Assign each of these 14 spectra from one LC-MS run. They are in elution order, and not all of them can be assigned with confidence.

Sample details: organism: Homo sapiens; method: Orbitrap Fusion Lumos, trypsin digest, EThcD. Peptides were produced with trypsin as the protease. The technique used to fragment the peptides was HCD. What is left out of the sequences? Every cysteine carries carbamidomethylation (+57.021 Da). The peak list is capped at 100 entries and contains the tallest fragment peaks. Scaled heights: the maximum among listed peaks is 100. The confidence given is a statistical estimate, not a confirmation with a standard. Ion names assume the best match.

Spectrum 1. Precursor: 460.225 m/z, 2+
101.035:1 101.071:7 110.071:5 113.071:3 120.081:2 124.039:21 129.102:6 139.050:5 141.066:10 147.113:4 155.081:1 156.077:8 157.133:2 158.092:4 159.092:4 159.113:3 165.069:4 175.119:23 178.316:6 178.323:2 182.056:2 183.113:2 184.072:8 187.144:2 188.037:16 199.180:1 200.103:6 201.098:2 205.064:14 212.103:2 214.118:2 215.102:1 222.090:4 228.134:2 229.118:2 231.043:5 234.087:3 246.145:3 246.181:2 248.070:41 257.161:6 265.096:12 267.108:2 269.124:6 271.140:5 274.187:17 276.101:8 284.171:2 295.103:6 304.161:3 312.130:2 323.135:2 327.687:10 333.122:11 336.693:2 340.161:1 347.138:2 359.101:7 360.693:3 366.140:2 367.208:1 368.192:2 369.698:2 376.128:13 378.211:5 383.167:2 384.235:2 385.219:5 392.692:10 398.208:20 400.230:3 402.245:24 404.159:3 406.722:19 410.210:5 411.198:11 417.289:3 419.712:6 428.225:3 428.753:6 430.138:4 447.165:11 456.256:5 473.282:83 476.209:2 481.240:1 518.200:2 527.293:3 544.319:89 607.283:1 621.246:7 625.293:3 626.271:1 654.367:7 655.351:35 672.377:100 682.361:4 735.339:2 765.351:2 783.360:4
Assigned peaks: 175.119 (y1+), 274.187 (y2+), 402.245 (y3+), 473.282 (y4+), 544.319 (y5+), 672.377 (y6+), 336.693 (y6++), 410.210 (y7++), 101.035 (b1+), 248.070 (b2+), 376.128 (b3+), 447.165 (b4+), 518.200 (b5+), 158.092 (y1-NH3+), 257.161 (y2-NH3+), 384.235 (y3-H2O+), 385.219 (y3-NH3+), 456.256 (y4-NH3+), 527.293 (y5-NH3+), 655.351 (y6-NH3+), 378.211 (y7-CH4SO++), 184.072 (b2-CH4SO+), 312.130 (b3-CH4SO+), 359.101 (b3-NH3+), 383.167 (b4-CH4SO+), 430.138 (b4-NH3+), 428.225 (precursor-CH4SO++), 200.103 (internal QA), 228.134 (internal QV), 271.140 (internal QAA), 276.101 (internal M[Oxidation]Q), 347.138 (internal M[Oxidation]QA), 101.071 (Imm-Q)
Best match: [Carbamyl]-GM[Oxidation]QAAQVR (prob. 0.85)
Chemical formula: C35H62N14O13S

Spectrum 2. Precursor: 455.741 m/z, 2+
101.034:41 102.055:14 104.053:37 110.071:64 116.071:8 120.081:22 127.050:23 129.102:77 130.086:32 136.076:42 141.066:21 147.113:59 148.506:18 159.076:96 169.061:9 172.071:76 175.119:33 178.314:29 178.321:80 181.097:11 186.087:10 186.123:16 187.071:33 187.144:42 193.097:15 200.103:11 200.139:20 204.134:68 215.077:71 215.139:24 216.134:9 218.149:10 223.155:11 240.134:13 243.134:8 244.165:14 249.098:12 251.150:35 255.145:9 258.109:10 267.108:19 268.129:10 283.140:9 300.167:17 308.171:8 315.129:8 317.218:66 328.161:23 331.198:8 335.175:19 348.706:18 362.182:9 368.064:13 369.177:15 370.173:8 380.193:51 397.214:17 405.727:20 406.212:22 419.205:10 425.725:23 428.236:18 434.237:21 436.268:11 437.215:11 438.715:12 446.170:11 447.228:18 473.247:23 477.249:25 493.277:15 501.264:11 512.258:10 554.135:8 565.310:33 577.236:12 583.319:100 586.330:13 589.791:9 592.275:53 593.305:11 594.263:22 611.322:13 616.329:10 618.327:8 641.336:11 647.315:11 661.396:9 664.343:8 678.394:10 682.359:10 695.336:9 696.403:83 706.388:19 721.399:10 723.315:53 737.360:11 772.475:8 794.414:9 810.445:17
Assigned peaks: 147.113 (y1+), 204.134 (y2+), 317.218 (y3+), 583.319 (y5+), 696.403 (y6+), 348.706 (y6++), 215.077 (b2+), 328.161 (b3+), 594.263 (b5+), 129.102 (y1-H2O+), 130.086 (y1-NH3+), 186.123 (y2-H2O+), 565.310 (y5-H2O+), 678.394 (y6-H2O+), 577.236 (b5-NH3+), 300.167 (a3+), 447.228 (precursor-NH3++), 308.171 (internal GLH), 362.182 (internal LHE-H2O), 380.193 (internal LHE), 437.215 (internal GLHE), 493.277 (internal LHEI), 102.055 (Imm-E), 110.071 (Imm-H)
Best match: [Carbamyl]-NGLHEIGK (prob. 0.90)
Chemical formula: C38H63N13O13

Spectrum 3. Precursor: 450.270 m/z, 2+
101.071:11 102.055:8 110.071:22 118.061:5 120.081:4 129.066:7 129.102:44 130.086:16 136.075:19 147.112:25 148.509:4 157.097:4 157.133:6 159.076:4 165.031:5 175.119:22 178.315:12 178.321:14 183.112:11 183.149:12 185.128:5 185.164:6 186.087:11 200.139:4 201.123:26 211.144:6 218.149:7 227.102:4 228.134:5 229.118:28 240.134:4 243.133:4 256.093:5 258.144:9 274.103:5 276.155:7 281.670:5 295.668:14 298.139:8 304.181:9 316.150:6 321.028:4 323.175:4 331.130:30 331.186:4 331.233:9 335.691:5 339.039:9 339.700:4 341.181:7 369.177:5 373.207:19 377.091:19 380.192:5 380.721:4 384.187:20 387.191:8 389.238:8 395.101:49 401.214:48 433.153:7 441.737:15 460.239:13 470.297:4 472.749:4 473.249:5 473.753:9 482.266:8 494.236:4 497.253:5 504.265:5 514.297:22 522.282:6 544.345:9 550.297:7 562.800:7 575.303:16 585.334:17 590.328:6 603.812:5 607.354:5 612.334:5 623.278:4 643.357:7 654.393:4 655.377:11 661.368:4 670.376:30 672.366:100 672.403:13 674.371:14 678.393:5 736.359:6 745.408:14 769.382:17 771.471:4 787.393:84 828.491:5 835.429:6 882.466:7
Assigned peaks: 147.112 (y1+), 218.149 (y2+), 331.233 (y3+), 544.345 (y5+), 672.403 (y6+), 771.471 (y7+), 828.491 (y8+), 129.066 (b2+), 228.134 (b3+), 129.102 (y1-H2O+), 130.086 (y1-NH3+), 201.123 (y2-NH3+), 655.377 (y6-NH3+), 101.071 (a2+), 200.139 (a3+)
Best match: AGVQNVLAK (prob. 0.90)
Chemical formula: C39H70N12O12

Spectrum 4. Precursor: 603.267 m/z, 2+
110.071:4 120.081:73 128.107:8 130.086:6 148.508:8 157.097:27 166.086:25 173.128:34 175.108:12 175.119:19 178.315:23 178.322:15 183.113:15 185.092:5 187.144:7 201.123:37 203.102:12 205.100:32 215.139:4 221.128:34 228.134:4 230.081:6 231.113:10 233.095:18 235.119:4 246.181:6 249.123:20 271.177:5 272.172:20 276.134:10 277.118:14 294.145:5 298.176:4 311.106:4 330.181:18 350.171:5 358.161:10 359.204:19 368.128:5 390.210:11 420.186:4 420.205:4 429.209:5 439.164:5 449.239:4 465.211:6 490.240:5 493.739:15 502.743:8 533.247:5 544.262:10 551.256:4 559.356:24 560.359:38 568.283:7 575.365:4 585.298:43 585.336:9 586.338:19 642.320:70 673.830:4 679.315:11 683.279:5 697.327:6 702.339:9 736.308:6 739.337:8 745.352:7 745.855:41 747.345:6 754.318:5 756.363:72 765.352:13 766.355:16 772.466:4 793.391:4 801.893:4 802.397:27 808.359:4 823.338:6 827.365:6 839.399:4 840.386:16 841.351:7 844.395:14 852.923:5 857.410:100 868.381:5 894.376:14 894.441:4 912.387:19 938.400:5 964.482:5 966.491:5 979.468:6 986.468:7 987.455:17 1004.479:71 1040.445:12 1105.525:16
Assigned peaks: 166.086 (y1+), 294.145 (y2+), 747.345 (y7+), 844.395 (y8+), 233.095 (b2+), 683.279 (b6+), 754.318 (b7+), 841.351 (b8+), 912.387 (b9+), 1040.445 (b10+), 276.134 (y2-H2O+), 277.118 (y2-NH3+), 827.365 (y8-NH3+), 736.308 (b7-H2O+), 823.338 (b8-H2O+), 894.376 (b9-H2O+), 205.100 (a2+), 110.071 (Imm-H), 120.081 (Imm-F)
Best match: TMEPHSASAQF (prob. 0.98)
Chemical formula: C51H76N14O18S

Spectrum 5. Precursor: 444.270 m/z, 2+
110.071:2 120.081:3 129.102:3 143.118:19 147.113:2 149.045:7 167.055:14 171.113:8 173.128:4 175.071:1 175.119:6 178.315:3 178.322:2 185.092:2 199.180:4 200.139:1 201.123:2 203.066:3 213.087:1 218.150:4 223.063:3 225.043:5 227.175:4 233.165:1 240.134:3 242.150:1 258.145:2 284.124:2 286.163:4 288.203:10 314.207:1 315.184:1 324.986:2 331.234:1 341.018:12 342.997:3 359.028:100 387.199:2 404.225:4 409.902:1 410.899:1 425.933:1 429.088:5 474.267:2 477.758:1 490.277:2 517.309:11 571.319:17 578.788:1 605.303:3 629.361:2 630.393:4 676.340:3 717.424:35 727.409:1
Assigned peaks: 175.119 (y1+), 404.225 (y3+), 517.309 (y4+), 630.393 (y5+), 717.424 (y6+), 171.113 (b2+), 258.145 (b3+), 387.199 (y3-NH3+), 240.134 (b3-H2O+), 143.118 (a2+), 314.207 (internal SLL)
Best match: AVSLLQTR (prob. 0.98)
Chemical formula: C38H70N12O12

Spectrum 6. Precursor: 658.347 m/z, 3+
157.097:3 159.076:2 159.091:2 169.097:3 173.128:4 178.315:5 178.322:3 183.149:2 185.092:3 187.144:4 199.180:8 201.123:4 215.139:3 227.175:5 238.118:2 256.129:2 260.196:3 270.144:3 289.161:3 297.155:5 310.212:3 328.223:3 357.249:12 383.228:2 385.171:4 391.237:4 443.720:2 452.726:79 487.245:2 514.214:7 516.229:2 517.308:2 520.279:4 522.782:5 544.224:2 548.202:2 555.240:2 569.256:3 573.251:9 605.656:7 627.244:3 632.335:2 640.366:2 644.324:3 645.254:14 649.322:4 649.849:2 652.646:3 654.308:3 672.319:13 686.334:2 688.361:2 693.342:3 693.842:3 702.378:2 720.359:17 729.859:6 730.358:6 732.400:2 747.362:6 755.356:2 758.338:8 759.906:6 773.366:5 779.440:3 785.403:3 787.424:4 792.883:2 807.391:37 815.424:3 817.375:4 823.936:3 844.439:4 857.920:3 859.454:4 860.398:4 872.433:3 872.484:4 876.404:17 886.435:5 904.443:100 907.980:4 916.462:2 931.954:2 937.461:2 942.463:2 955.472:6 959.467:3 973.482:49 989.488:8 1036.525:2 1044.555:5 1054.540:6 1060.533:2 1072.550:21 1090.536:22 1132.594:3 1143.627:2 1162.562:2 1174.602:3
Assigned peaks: 260.196 (y2+), 357.249 (y3+), 779.440 (y7+), 1143.627 (y10+), 759.906 (y13++), 823.936 (y14++), 859.454 (y15++), 907.980 (y16++), 605.656 (y16+++), 159.076 (b2+), 256.129 (b3+), 815.424 (y14-NH3++), 238.118 (b3-H2O+)
Best match: SAPAQFEVNLHHVADPIK (prob. 0.85)
Chemical formula: C89H137N25O26

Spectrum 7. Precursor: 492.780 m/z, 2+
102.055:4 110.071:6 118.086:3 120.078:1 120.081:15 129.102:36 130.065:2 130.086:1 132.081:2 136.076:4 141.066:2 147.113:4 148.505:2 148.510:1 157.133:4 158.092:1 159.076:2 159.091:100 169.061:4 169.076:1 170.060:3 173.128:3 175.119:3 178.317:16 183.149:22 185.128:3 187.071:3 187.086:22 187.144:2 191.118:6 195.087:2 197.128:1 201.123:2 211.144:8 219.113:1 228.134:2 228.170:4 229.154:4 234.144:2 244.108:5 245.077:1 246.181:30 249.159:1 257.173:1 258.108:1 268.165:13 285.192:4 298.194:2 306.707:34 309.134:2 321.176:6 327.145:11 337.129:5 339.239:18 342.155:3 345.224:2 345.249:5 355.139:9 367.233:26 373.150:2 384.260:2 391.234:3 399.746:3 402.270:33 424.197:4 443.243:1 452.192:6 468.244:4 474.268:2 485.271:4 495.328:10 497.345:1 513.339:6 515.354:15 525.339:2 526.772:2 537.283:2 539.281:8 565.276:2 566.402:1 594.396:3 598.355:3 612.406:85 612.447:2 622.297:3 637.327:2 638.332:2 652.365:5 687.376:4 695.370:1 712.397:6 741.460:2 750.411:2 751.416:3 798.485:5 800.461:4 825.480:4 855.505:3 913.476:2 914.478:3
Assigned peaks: 118.086 (y1+), 246.181 (y2+), 345.249 (y3+), 402.270 (y4+), 515.354 (y5+), 612.406 (y6+), 306.707 (y6++), 798.485 (y7+), 399.746 (y7++), 855.505 (y8+), 187.071 (b2+), 373.150 (b3+), 228.170 (y2-H2O+), 229.154 (y2-NH3+), 384.260 (y4-H2O+), 298.194 (y6-NH3++), 391.234 (y7-NH3++), 169.061 (b2-H2O+), 355.139 (b3-H2O+), 452.192 (b4-H2O+), 565.276 (b5-H2O+), 622.297 (b6-H2O+), 102.055 (a1+), 159.076 (a2+), 183.149 (internal PI-CO), 211.144 (internal PI), 244.108 (internal GW), 268.165 (internal PIG), 285.192 (internal GVK), 367.233 (internal PIGV), 495.328 (internal PIGVK), 159.091 (Imm-W)
Best match: EGWPIGVKV (prob. 0.99)
Chemical formula: C47H73N11O12

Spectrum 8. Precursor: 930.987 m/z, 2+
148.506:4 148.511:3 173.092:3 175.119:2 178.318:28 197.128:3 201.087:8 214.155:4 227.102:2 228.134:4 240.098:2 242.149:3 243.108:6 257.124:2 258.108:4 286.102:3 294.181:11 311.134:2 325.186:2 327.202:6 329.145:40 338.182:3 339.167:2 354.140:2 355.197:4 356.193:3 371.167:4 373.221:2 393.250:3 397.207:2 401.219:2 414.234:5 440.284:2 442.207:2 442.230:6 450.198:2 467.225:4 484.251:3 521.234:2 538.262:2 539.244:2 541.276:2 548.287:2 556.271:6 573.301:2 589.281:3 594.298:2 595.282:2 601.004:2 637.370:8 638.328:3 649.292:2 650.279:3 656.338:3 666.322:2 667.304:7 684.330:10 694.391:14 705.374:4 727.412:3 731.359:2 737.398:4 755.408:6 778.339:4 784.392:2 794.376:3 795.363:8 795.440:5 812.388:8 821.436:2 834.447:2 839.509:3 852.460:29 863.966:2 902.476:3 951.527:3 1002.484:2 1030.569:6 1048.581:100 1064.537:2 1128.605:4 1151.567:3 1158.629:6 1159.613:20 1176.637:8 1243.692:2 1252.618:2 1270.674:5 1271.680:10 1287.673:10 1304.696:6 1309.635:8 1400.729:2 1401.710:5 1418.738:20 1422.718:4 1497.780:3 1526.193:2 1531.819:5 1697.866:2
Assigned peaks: 294.181 (y2+), 393.250 (y3+), 637.370 (y5+), 694.391 (y6+), 795.440 (y7+), 852.460 (y8+), 951.527 (y9+), 1048.581 (y10+), 1176.637 (y11+), 1304.696 (y12+), 1418.738 (y13+), 1531.819 (y14+), 201.087 (b2+), 329.145 (b3+), 442.230 (b4+), 556.271 (b5+), 684.330 (b6+), 812.388 (b7+), 834.447 (y8-H2O+), 1030.569 (y10-H2O+), 1158.629 (y11-H2O+), 1159.613 (y11-NH3+), 1287.673 (y12-NH3+), 1400.729 (y13-H2O+), 1401.710 (y13-NH3+), 821.436 (y15-H2O++), 311.134 (b3-H2O+), 538.262 (b5-H2O+), 539.244 (b5-NH3+), 666.322 (b6-H2O+), 667.304 (b6-NH3+), 794.376 (b7-H2O+), 795.363 (b7-NH3+), 173.092 (a2+), 414.234 (a4+), 656.338 (a6+), 784.392 (a7+), 197.128 (internal PV), 214.155 (internal QI-CO), 228.134 (internal IN), 240.098 (internal EQ-H2O), 242.149 (internal QI), 243.108 (internal NQ), 257.124 (internal QQ), 258.108 (internal EQ), 325.186 (internal QPV), 355.197 (internal PVGT), 356.193 (internal QIN), 371.167 (internal NQQ), 401.219 (internal GPFV), 484.251 (internal QINQ)
Best match: AEQINQQPVGTGPFVFK via the M+1 peak (prob. 0.99)
Chemical formula: C85H130N22O25

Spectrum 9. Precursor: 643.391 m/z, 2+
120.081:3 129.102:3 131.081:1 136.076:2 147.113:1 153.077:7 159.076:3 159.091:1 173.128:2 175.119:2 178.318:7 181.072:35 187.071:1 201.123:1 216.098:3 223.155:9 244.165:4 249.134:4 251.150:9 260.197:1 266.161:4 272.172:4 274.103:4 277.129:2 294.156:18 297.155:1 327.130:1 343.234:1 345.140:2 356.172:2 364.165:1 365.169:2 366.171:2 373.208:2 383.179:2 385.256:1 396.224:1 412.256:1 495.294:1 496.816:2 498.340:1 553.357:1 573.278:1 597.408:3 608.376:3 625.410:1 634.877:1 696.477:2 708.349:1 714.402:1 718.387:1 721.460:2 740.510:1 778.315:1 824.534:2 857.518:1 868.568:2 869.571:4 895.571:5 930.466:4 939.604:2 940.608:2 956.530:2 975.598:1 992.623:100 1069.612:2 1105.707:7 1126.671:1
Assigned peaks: 175.119 (y1+), 272.172 (y2+), 385.256 (y3+), 498.340 (y4+), 597.408 (y5+), 696.477 (y6+), 824.534 (y7+), 895.571 (y8+), 992.623 (y9+), 496.816 (y9++), 1105.707 (y10+), 553.357 (y10++), 181.072 (b1+), 294.156 (b2+), 975.598 (y9-NH3+), 573.278 (b5-NH3+), 153.077 (a1+), 266.161 (a2+), 634.877 (precursor-NH3++), 297.155 (internal PAQ), 396.224 (internal PAQV), 495.294 (internal PAQVV), 608.376 (internal PAQVVL)
Best match: [Carbamyl]-HIPAQVVLIPR (prob. 0.90)
Chemical formula: C59H100N18O14

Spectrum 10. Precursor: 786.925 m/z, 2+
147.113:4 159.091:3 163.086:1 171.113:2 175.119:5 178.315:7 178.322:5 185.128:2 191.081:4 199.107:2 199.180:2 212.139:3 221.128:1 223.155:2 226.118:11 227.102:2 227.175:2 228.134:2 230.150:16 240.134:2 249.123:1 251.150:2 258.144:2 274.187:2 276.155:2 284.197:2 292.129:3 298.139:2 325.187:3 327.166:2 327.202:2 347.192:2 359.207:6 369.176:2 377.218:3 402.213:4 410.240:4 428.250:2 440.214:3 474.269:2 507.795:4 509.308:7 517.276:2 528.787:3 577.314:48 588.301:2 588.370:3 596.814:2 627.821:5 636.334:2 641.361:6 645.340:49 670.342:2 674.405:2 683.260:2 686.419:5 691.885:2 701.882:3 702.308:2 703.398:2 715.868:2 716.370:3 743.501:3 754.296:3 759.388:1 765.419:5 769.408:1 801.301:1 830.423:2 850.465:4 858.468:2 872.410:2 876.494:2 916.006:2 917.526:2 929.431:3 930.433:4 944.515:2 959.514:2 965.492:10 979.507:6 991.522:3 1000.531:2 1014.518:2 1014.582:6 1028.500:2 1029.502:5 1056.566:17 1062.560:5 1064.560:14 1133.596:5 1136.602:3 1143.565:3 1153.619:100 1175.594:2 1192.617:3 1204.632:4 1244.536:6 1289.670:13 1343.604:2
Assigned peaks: 175.119 (y1+), 474.269 (y4+), 686.419 (y6+), 858.468 (y8+), 959.514 (y9+), 1056.566 (y10+), 528.787 (y10++), 1153.619 (y11+), 577.314 (y11++), 641.361 (y12++), 691.885 (y13++), 191.081 (b1+), 292.129 (b2+), 517.276 (b4+), 1136.602 (y11-NH3+), 402.213 (b3-H2O+), 163.086 (a1+), 284.197 (internal VLA), 327.202 (internal TKP)
Best match: [Carbamyl]-FTKPPTGDVLAIDR (prob. 0.85)
Chemical formula: C70H113N19O22

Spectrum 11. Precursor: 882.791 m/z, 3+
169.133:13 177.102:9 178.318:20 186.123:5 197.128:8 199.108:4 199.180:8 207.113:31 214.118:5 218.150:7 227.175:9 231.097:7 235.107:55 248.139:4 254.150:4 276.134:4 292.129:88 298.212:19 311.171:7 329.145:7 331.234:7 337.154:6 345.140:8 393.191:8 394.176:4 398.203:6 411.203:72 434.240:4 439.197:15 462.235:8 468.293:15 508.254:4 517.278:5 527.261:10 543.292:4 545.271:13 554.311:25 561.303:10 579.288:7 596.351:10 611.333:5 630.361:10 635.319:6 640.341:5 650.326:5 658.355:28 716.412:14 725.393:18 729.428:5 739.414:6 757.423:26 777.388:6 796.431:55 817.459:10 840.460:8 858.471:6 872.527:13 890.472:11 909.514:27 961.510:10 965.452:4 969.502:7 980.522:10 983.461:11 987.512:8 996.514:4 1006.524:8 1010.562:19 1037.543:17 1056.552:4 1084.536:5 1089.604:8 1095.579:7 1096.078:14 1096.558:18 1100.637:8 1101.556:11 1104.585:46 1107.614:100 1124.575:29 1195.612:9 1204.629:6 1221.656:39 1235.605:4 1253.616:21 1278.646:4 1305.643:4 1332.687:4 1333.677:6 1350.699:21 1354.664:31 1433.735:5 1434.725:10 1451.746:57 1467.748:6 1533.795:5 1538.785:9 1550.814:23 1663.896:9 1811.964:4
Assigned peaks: 218.150 (y2+), 331.234 (y3+), 468.293 (y4+), 596.351 (y5+), 725.393 (y6+), 796.431 (y7+), 909.514 (y8+), 1010.562 (y9+), 1107.614 (y10+), 554.311 (y10++), 1221.656 (y11+), 611.333 (y11++), 1350.699 (y12+), 1451.746 (y13+), 1550.814 (y14+), 1663.896 (y15+), 1006.524 (y19++), 1104.585 (y21++), 235.107 (b2+), 292.129 (b3+), 439.197 (b4+), 635.319 (b6+), 983.461 (b10+), 1195.612 (b12+), 1089.604 (y10-H2O+), 1204.629 (y11-NH3+), 1332.687 (y12-H2O+), 1333.677 (y12-NH3+), 1433.735 (y13-H2O+), 1434.725 (y13-NH3+), 1533.795 (y14-NH3+), 969.502 (y18-NH3++), 1095.579 (y21-H2O++), 1096.078 (y21-NH3++), 965.452 (b10-H2O+), 1278.646 (b13-H2O+), 207.113 (a2+), 411.203 (a4+), 169.133 (internal PV-CO), 197.128 (internal PV), 199.108 (internal PT), 214.118 (internal VGG), 231.097 (internal TE), 254.150 (internal PVG), 276.134 (internal AGF), 311.171 (internal PVGG), 329.145 (internal AEQ), 345.140 (internal TEN), 398.203 (internal PVGGS), 508.254 (internal EQHL), 545.271 (internal PVGGSF)
Best match: YAGFPVGGSFLVTENPTIAEQHLAK (prob. 0.65); YAGFPVGGSFLVTENPTLAEQHLAK (prob. 0.35)
The sequence fits with Ile and with Leu.

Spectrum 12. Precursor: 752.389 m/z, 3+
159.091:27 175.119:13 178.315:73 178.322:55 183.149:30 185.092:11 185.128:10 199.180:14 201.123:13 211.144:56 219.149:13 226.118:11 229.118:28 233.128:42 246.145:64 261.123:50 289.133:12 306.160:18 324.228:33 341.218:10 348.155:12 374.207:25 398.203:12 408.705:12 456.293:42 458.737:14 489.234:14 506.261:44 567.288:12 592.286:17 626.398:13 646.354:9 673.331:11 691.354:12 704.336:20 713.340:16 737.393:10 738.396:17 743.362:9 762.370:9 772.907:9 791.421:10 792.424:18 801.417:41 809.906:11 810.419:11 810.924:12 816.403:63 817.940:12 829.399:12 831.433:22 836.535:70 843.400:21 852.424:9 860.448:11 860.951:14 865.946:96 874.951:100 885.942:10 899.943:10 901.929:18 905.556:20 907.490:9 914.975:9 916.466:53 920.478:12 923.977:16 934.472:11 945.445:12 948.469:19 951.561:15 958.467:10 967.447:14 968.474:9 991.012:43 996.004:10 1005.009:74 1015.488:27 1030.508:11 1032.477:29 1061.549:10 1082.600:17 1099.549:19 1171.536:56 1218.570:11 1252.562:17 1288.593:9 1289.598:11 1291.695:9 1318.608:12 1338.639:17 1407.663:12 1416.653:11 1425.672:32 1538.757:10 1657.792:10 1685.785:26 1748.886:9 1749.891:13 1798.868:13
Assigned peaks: 246.145 (y2+), 506.261 (y4+), 211.144 (b2+), 324.228 (b3+), 907.490 (b9+), 1291.695 (b12+), 646.354 (b12++), 738.396 (b14++), 831.433 (b15++), 1748.886 (b16+), 874.951 (b16++), 1005.009 (b18++), 1061.549 (b19++), 229.118 (y2-NH3+), 489.234 (y4-NH3+), 945.445 (y8-H2O+), 865.946 (b16-H2O++), 996.004 (b18-H2O++), 183.149 (a2+), 348.155 (internal SPY), 374.207 (internal PYL), 398.203 (internal PTAQ), 159.091 (Imm-W), 1749.891 (b16+ isotope)
Best match: LPLPTAQGEVREPSWSPYLN via the M+1 peak (prob. 0.90)
Chemical formula: C103H156N26O31

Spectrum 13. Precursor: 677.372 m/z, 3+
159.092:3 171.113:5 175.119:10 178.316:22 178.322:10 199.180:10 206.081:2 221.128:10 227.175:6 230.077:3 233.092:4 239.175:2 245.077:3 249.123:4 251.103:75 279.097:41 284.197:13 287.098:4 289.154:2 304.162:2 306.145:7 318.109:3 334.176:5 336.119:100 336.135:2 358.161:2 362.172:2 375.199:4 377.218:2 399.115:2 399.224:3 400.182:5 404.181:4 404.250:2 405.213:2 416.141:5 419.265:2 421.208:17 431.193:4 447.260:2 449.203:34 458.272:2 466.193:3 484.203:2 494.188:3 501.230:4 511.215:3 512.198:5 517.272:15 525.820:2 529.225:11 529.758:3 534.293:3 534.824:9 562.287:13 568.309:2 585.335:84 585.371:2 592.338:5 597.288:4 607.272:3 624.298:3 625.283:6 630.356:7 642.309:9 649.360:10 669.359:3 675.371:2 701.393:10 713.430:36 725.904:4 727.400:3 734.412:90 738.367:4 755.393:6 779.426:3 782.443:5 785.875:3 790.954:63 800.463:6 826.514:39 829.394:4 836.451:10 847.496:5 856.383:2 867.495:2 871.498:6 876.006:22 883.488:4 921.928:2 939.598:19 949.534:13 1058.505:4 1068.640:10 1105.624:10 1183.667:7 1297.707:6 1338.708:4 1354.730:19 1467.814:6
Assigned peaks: 175.119 (y1+), 304.162 (y2+), 375.199 (y3+), 585.335 (y5+), 713.430 (y6+), 826.514 (y7+), 939.598 (y8+), 1068.640 (y9+), 534.824 (y9++), 1183.667 (y10+), 592.338 (y10++), 1297.707 (y11+), 649.360 (y11++), 1354.730 (y12+), 1467.814 (y13+), 734.412 (y13++), 790.954 (y14++), 847.496 (y15++), 876.006 (y16++), 279.097 (b2+), 336.119 (b3+), 449.203 (b4+), 562.287 (b5+), 675.371 (b6+), 568.309 (y5-NH3+), 525.820 (y9-H2O++), 669.359 (y12-NH3++), 725.904 (y13-NH3++), 782.443 (y14-NH3++), 867.495 (y16-NH3++), 318.109 (b3-H2O+), 431.193 (b4-H2O+), 251.103 (a2+), 421.208 (a4+), 534.293 (a5+), 171.113 (internal GL), 199.180 (internal LI-CO), 227.175 (internal LI), 230.077 (internal ND), 245.077 (internal DE), 284.197 (internal GLI), 287.098 (internal GND), 334.176 (internal YGL), 358.161 (internal DEL), 400.182 (internal LGND), 416.141 (internal GNDE), 447.260 (internal YGLI)
Best match: DYGLILGNDELLKPLAER via the M+1 peak (prob. 0.99)
Chemical formula: C91H149N23O29

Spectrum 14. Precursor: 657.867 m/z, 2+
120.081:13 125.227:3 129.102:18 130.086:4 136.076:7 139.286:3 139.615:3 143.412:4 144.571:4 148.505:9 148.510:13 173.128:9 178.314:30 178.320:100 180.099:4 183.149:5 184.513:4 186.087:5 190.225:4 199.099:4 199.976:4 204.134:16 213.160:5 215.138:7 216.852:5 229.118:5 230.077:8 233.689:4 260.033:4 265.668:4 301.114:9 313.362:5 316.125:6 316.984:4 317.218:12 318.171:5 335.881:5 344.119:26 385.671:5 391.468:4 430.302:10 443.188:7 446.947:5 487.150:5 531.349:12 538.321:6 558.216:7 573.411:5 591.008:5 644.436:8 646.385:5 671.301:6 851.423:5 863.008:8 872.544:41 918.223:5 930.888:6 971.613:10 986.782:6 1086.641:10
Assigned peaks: 204.134 (y2+), 317.218 (y3+), 430.302 (y4+), 531.349 (y5+), 644.436 (y6+), 872.544 (y8+), 971.613 (y9+), 1086.641 (y10+), 344.119 (b3+), 443.188 (b4+), 558.216 (b5+), 671.301 (b6+), 129.102 (y1-H2O+), 130.086 (y1-NH3+), 316.125 (a3+)
Best match: [Carbamyl]-ANDVDLLTILGK (prob. 0.85)
Chemical formula: C57H99N15O20